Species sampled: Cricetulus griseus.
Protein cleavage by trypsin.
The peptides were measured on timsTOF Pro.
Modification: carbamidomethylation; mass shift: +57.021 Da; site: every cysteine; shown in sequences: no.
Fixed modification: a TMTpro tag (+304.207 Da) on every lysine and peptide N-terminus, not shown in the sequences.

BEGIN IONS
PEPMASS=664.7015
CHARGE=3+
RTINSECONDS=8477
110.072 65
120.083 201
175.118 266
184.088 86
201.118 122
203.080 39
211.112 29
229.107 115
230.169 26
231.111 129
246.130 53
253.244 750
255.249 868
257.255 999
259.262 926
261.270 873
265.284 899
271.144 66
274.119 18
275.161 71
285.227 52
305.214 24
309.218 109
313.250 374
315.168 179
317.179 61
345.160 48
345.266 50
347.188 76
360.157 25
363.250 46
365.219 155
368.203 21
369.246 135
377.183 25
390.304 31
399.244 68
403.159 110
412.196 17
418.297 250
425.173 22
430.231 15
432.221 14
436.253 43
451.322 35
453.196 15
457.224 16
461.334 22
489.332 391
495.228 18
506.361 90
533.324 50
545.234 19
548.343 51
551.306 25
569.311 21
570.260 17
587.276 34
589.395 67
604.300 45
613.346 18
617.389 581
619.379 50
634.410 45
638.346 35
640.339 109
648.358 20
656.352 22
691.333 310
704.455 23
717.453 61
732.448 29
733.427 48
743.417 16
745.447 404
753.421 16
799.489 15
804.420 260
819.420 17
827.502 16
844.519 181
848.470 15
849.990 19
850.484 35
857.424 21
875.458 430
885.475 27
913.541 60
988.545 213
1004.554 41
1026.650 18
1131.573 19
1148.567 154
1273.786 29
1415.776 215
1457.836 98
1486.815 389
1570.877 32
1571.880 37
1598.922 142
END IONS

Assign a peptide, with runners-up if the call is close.
LAQQVCLAISNISDR
Chance of being right: 99%

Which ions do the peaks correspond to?
* 175.118 = y1
* 377.183 = y3
* 604.300 = y5
* 691.333 = y6
* 804.420 = y7
* 875.458 = y8
* 988.545 = y9
* 1148.567 = y10
* 418.297 = b1
* 489.332 = b2
* 617.389 = b3
* 745.447 = b4
* 844.519 = b5
* 1004.554 = b6
* 360.157 = y3-NH3
* 587.276 = y5-NH3
* 827.502 = b5-NH3
* 390.304 = a1
* 461.334 = a2
* 589.395 = a3
* 717.453 = a4
* 345.160 = int. CLA
* 305.214 = whole tag